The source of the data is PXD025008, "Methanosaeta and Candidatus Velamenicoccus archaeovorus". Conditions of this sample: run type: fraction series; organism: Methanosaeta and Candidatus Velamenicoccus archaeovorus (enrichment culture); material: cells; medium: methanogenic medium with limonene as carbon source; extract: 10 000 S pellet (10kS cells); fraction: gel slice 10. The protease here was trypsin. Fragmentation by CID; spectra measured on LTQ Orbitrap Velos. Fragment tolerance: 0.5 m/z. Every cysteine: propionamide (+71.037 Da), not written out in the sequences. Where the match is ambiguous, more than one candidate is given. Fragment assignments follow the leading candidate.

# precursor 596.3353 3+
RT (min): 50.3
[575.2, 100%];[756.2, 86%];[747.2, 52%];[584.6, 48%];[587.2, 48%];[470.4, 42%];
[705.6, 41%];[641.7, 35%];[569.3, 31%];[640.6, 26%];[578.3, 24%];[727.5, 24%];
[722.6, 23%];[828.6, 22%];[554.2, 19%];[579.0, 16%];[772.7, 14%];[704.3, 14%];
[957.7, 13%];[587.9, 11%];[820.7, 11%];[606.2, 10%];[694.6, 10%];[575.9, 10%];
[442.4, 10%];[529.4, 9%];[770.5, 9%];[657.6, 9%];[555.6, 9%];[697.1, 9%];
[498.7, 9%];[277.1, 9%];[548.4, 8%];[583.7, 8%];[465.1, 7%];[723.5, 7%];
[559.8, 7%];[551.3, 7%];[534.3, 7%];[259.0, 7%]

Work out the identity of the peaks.
529.4 [y5]; 657.6 [y6]; 770.5 [y7]; 442.4 [y8^2+]; 555.6 [y10^2+]; 606.2 [y11^2+]; 641.7 [y12^2+]; 705.6 [y13^2+]; 756.2 [y14^2+]; 820.7 [y15^2+]; 277.1 [b2]; 259.0 [b2-H2O]

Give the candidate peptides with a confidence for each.
M(ox)ETQATLILIKPDGLK (confident)

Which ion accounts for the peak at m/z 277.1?
The ion observed at m/z 277.1 is b2. It represents the first 2 residues (ME), charge 1+.

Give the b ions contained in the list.
b2.